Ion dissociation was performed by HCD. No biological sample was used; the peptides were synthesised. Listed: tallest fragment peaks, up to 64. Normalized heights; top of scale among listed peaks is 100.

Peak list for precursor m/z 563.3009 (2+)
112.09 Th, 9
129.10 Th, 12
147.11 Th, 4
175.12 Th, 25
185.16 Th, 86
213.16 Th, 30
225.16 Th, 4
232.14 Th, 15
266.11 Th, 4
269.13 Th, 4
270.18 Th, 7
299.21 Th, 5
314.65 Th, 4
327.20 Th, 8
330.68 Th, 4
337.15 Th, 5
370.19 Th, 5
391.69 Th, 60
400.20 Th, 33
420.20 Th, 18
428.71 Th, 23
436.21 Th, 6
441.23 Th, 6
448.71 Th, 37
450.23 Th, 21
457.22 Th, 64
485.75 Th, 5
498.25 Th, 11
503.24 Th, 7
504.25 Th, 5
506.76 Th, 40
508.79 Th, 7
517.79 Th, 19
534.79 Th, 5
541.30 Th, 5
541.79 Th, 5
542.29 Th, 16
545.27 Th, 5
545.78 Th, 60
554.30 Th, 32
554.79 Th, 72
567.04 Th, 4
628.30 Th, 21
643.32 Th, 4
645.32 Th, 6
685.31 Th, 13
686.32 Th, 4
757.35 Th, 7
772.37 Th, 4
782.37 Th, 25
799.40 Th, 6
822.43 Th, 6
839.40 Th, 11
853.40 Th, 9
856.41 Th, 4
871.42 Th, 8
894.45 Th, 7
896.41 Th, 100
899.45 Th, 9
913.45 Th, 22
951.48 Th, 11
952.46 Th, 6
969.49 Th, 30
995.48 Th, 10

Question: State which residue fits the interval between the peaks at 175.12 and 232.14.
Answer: The observed gap, 57.02, agrees with the residue mass of glycine (G), 57.02.

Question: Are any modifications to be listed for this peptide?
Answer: Yes, the peptide carries carbamidomethylation on C8.

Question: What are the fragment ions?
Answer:
175.12,y1
232.14,y2
645.32,y5
799.40,y7
400.20,y7++
428.71,y8++
913.45,y9
457.22,y9++
506.76,y10++
213.16,b2
270.18,b3
327.20,b4
894.45,b9
951.48,b10
628.30,y5-NH3
314.65,y5-NH3++
782.37,y7-NH3
391.69,y7-NH3++
839.40,y8-NH3
420.20,y8-NH3++
896.41,y9-NH3
448.71,y9-NH3++
995.48,y10-NH3
498.25,y10-NH3++
185.16,a2
299.21,a4
554.30,prec-H2O++
554.79,prec-NH3++
269.13,internal-GGPG
112.09,imm(R-NH3)

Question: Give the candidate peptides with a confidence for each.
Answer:
#1 LVGGPGPC(cam)RGR (confident)

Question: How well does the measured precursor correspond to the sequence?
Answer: Error in ppm: 0.0 (calculated m/z 563.3009).